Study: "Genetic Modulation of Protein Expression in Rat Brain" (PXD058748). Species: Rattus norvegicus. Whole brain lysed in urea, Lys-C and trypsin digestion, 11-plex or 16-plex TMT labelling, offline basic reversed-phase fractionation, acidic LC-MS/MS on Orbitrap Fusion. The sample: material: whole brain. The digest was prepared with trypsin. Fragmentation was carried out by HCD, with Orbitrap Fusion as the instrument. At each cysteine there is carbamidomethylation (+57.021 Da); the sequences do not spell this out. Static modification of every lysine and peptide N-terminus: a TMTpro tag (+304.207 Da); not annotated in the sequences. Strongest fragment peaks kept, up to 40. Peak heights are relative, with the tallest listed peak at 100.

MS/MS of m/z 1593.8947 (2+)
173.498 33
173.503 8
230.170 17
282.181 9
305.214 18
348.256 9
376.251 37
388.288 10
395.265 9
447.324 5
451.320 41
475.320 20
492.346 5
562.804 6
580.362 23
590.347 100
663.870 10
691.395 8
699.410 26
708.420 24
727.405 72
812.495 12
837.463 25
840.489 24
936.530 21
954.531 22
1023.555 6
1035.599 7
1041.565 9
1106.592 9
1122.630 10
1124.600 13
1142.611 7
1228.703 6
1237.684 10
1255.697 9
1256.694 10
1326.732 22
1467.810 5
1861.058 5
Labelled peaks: int. IAP at 282.181 | intact tag at 305.214 | a1 at 348.256 | b1 at 376.251 | int. PALI at 395.265 | a2 at 447.324 | y1 at 451.320 | b2 at 475.320 | y2 at 580.362 | b3 at 590.347 | y3-NH3 at 691.395 | a4 at 699.410 | y3 at 708.420 | b4 at 727.405 | a5 at 812.495 | y4 at 837.463 | b5 at 840.489 | y5 at 936.530 | b6 at 954.531 | b7-H2O at 1023.555 | y6 at 1035.599 | b7 at 1041.565 | y7 at 1122.630 | b8-H2O at 1124.600 | b8 at 1142.611 | b9-H2O at 1237.684 | b9 at 1255.697 | b9 iso1 at 1256.694 | b10 at 1326.732 | y15 at 1861.058
Peptide call: AVDHINSTIAPALISSGLSVVEQEK
Confidence: 0.99
Competing matches: -
Formula: C128[13C]14H238N32[15N]4O45
Precursor error: -1.4 ppm
Cleavages seen: 17 of 24
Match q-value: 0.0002
From protein: Gamma-enolase (Eno2, P07323)
Residues: 65-89
Taxon: Rattus norvegicus
Measured neutral mass: 3185.775 Da
Residues the ladder does not order: P11-L18